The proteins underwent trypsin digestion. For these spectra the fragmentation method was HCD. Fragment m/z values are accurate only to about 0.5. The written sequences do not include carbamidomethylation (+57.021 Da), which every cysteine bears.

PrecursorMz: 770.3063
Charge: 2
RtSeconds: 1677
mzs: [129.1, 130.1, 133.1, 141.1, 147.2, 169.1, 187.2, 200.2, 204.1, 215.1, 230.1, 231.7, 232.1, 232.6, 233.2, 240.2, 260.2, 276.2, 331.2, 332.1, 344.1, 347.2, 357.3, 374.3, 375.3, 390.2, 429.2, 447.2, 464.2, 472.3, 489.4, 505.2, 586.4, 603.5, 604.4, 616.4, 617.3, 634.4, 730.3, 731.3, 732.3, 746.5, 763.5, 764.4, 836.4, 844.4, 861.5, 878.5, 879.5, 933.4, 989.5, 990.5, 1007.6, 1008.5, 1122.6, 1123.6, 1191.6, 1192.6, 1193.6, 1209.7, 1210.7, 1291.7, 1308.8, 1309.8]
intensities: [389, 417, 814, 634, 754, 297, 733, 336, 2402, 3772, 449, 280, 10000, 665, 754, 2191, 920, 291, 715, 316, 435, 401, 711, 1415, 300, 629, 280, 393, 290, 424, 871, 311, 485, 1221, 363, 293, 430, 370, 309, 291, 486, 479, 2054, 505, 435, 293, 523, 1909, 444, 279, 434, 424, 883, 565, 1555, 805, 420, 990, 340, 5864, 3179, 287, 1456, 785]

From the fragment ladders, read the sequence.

The precursor is at m/z 770.3063, its charge is 2+, and its neutral mass is 1538.598 Da.

y ladder as read from the C-terminus, with water plus a proton (19.018) as the base:
y1 147.2: +128.2 = K/Q
y2 260.2: +113.0 = L/I
y3 374.3: +114.1 = N
y4 489.4: +115.1 = D
y5 603.5: +114.1 = N
y6 763.5: +160.0 = C(+57.02)
y7 878.5: +115.0 = D
y8 1007.6: +129.1 = E
y9 1122.6: +115.0 = D
y10 1209.7: +87.1 = S
y11 1308.8: +99.1 = V
Delta mass, final y ion to intact peptide (MH+): 230.8 = possibly A + C(+57.02)

b series, read from the N-terminus, starting from a proton (1.007):
b2 232.1: +231.1 = possibly A + C(+57.02)
b3 331.2: +99.1 = V

So far the sequence reads [gap 231.1]VSDEDCNDNL(K/Q), with masses in place of the unread parts. L is written for L/I.

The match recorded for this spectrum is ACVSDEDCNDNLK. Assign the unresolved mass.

Gap 231.1 -> AC[Carbamidomethyl] (231.068)
Peptide mass: 1538.598 Da (calculated).

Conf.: firm
Identified fragments: 147.2 is y1; 260.2 is y2; 374.3 is y3; 489.4 is y4; 603.5 is y5; 763.5 is y6; 878.5 is y7; 1007.6 is y8; 1122.6 is y9; 1209.7 is y10; 1308.8 is y11; 232.1 is b2; 331.2 is b3; 357.3 is y3-NH3; 472.3 is y4-NH3; 586.4 is y5-NH3; 746.5 is y6-NH3; 861.5 is y7-NH3; 989.5 is y8-H2O; 1191.6 is y10-H2O; 1192.6 is y10-NH3; 1291.7 is y11-NH3; 204.1 is a2; 390.2 is a4; 505.2 is a5; 634.4 is a6; 375.3 is y3 isotope; 604.4 is y5 isotope; 764.4 is y6 isotope; 879.5 is y7 isotope; 1008.5 is y8 isotope; 1123.6 is y9 isotope; 1193.6 is y10-NH3 isotope; 1210.7 is y10 isotope; 1309.8 is y11 isotope